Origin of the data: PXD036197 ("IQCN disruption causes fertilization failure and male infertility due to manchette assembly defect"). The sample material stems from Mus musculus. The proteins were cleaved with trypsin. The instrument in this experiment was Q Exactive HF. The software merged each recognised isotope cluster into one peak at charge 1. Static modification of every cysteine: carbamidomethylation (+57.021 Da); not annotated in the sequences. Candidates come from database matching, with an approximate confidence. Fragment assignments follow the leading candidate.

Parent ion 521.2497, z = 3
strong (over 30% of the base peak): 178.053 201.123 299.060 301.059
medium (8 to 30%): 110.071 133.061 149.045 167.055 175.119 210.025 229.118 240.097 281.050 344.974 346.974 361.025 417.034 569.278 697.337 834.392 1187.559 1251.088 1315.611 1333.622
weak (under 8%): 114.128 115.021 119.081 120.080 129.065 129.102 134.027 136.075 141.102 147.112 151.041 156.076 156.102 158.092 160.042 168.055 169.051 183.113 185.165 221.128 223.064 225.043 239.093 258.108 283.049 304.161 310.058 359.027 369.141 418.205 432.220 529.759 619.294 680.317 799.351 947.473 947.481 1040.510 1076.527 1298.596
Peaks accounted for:
- 175.119: y1
- 304.161: y2
- 432.220: y3
- 569.278: y4
- 697.337: y5
- 834.392: y6
- 947.481: y7
- 1076.527: y8
- 1333.622: y10
- 229.118: b2
- 158.092: y1-NH3
- 529.759: y8-H2O²⁺
- 1187.559: y9-NH3
- 1315.611: y10-H2O
- 201.123: a2
- 110.071: imm H
Peptide: DLEQELHQHQER (confidence 0.99)
Modifications: none; Error: -0.5 ppm; Intensity explained: 32%; Backbone bonds with an ion: 9 of 11; Protein's organism: Mus musculus